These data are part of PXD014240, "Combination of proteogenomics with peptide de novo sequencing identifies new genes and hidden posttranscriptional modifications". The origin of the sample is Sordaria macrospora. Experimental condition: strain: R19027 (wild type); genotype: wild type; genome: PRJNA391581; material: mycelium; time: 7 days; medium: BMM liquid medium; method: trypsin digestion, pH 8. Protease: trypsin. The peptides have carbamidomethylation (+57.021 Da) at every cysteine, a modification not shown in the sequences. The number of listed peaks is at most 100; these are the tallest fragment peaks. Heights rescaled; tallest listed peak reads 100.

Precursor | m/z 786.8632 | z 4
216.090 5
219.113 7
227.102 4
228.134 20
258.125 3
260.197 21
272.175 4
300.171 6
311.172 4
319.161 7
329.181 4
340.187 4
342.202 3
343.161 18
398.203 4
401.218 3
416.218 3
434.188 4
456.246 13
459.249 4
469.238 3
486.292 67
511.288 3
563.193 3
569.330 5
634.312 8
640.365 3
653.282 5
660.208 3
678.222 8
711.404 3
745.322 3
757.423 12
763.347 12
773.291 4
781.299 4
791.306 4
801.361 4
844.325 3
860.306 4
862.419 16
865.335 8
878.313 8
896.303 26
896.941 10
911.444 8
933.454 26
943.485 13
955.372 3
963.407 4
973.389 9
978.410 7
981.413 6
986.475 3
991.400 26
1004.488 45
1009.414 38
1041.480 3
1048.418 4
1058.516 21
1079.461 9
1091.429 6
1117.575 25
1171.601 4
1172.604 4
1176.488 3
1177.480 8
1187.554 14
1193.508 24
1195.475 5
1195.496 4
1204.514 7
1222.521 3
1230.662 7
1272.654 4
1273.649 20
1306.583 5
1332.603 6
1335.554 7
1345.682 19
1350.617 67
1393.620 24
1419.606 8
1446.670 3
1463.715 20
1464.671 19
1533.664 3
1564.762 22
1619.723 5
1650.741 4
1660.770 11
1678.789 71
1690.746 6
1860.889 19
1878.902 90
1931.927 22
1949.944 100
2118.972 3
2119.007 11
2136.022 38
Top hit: FAN[Deamidated]GTSSDDLWASINTIYEDADRDPELK (prob. 90%)
Modified residues: deamidation on N3; Formula: C136H202N34O52; Monoisotopic mass: 3143.4207 Da; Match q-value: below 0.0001; Source protein: DNA ligase (SMACR_00082, A0A8S8ZKB7); Residues: 382-409; Protein's organism: Sordaria macrospora; Residues the ladder does not order: F1-A2, N3-D8, D9-L10, S13-I14, A21-D22, R23-D24, P25-E26, L27-K28
Matched peaks: 219.113 b2, 227.102 internal PE, 228.134 internal IN, 258.125 internal WA, 260.197 y2, 272.175 internal LW-CO, 300.171 internal LW, 311.172 internal INT-H2O, 329.181 internal INT, 340.187 internal PEL, 486.292 y4, 757.423 y6, 781.299 b8, 878.313 b9-H2O, 943.485 y8, 981.413 a10, 991.400 b10-H2O, 1009.414 b10, 1041.480 y9-NH3, 1058.516 y9, 1177.480 b11-H2O, 1187.554 y10, 1195.496 b11, 1332.603 y11-H2O, 1335.554 b13-H2O, 1350.617 y11, 1446.670 y12-NH3, 1463.715 y12, 1564.762 y13, 1660.770 y14-H2O, 1678.789 y14, 1860.889 y16-H2O, 1878.902 y16, 1931.927 y17-H2O, 1949.944 y17, 2119.007 y18-NH3, 2136.022 y18